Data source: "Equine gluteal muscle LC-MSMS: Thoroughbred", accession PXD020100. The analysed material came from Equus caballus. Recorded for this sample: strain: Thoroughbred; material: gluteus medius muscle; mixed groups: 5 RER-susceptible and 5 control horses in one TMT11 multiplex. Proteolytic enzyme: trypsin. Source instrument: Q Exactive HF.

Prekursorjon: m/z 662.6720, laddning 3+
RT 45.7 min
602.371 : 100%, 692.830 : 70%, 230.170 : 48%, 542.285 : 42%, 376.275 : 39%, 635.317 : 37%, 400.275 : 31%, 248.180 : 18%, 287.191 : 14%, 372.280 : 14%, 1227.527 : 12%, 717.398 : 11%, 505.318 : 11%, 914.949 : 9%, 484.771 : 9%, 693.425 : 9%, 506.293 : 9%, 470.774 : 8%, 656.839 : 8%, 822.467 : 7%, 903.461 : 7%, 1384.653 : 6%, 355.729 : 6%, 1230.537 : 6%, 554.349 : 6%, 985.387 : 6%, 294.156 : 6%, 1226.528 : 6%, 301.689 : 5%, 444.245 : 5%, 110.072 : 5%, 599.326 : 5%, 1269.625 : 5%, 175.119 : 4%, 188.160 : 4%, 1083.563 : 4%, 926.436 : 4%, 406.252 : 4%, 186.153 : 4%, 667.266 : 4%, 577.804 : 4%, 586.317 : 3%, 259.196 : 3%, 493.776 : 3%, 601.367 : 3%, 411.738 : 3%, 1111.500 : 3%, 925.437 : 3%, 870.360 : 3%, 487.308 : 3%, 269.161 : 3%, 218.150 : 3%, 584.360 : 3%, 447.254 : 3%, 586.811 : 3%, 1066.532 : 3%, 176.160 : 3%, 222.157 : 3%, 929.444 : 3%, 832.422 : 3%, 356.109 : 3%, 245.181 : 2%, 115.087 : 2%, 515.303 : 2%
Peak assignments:
- intact tag, 230.170
- a1, 259.196
- b1, 287.191
- y3^2, 301.689
- b5^2, 355.729
- a2, 372.280
- y1, 376.275
- b2, 400.275
- b6-NH3^2, 411.738
- b7^2, 484.771
- y2-H2O, 487.308
- y2, 505.318
- b8^2, 542.285
- b4, 554.349
- b9^2, 577.804
- y3-H2O, 584.360
- y3, 602.371
- b10^2, 635.317
- b11^2, 692.830
- b5-NH3, 693.425
- y4, 717.398
- b6-NH3, 822.467
- y5, 832.422
- y6, 903.461
- b8-NH3, 1066.532
- b8, 1083.563
- b10, 1269.625
- b11, 1384.653
Possible identities:
1. [+229.1629]-GLPGREEDADDPEK[+229.1629] | 0.99
Precursor error: -8.3 ppm
Backbone bonds with an ion: 11 of 13
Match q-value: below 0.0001
From protein: Ryanodine receptor 1 (RYR1, A0A3Q2ID92)
Position in protein: 3579-3592
Taxon: Equus caballus
Precursor neutral mass: 1984.994 Da